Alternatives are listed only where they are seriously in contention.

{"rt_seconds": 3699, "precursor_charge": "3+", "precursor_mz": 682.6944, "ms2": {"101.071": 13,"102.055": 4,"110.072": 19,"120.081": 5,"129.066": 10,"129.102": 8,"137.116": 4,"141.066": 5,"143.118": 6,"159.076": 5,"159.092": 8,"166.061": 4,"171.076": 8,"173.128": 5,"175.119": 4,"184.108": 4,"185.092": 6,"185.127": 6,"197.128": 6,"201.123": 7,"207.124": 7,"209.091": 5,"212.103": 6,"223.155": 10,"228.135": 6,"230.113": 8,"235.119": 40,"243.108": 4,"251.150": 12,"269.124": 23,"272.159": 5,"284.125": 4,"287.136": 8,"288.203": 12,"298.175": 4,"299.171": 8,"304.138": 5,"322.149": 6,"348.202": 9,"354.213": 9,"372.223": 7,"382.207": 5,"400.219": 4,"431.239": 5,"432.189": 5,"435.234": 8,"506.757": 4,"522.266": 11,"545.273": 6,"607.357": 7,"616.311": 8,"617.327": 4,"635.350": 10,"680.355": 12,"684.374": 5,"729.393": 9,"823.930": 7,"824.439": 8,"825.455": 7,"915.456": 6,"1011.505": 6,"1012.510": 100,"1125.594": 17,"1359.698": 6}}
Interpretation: GATGISLSPHLPGELAIC[Carbamidomethyl]SR[Label:13C(6)15N(4)] [0.99]
Theoretical neutral mass: 2045.0603 Da | Mass error: +0.5 ppm | Bond coverage: 14 of 19 | Taxon: Homo sapiens | Residues the ladder does not order: G1-A2, S6-S8, P9-H10, G13-E14
Labelled peaks:
- a2, 101.071
- Imm-E, 102.055
- Imm-H, 110.072
- b2, 129.066
- internal-TG-H2O, 141.066
- internal-TG, 159.076
- internal-IS-CO, 173.128
- internal-SP, 185.092
- y1, 185.127
- internal-IS, 201.123
- internal-PH-CO, 207.124
- b3-H2O, 212.103
- internal-HL-CO, 223.155
- b3, 230.113
- internal-PH, 235.119
- internal-HL, 251.150
- b4-H2O, 269.124
- y2, 272.159
- internal-PGE, 284.125
- b4, 287.136
- internal-LSP, 298.175
- internal-SPH-H2O, 304.138
- internal-SPH, 322.149
- internal-PHL, 348.202
- a5, 372.223
- b5-H2O, 382.207
- b5, 400.219
- y3, 432.189
- internal-LSPH, 435.234
- y9 2+, 506.757
- y4, 545.273
- y5, 616.311
- y12 2+, 680.355
- y6, 729.393
- y15 2+, 823.930
- y15 2+ 13C, 824.439
- y8, 915.456
- y9, 1012.510
- y10, 1125.594
- y12, 1359.698

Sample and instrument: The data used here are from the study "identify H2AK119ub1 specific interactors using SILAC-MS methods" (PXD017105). The analysed material came from Homo sapiens. Conditions of this sample: strain: HEK293T; material: nuclear extract pull-down; extract: mononucleosome pull-down, in-gel digest; bait: H2AK119ub1 mononucleosome and unmodified H2A mononucleosome mixed. Peptides were generated by digestion with trypsin. Instrument and fragmentation method: Q Exactive, HCD.